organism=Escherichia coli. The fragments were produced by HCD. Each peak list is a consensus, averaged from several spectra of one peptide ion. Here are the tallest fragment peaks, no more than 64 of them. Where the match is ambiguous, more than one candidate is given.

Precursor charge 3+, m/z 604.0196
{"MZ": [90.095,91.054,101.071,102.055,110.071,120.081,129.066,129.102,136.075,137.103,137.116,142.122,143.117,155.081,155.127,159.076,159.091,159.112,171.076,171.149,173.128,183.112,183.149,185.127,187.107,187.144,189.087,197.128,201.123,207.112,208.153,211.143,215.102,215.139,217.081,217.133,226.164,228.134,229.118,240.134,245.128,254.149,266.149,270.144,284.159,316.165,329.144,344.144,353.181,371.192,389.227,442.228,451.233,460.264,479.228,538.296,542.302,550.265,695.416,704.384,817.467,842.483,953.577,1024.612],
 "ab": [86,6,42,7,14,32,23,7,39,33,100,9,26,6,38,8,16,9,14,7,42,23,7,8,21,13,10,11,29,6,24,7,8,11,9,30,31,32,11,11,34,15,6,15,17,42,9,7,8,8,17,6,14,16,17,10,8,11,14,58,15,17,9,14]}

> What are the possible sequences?
GAVASLTSVAK(+8)LPFAYAK(+8) (confidence 0.99)

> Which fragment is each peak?
a2+ (101.071) | F immonium (120.081) | b2+ (129.066) | Y immonium (136.075) | y1-H2O+ (137.116) | y1+ (155.127) | y2-H2O+ (208.153) | y2+ (226.164) | b3+ (228.134) | internal PFA (316.165) | y3+ (389.227) | y4+ (460.264) | internal PFAY (479.228) | internal PFAYA (550.265) | y6+ (704.384) | y7+ (817.467) | y8+ (953.577) | y9+ (1024.612)

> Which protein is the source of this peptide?
Formate acetyltransferase 1 (pflB, P09373), residues 644 to 661.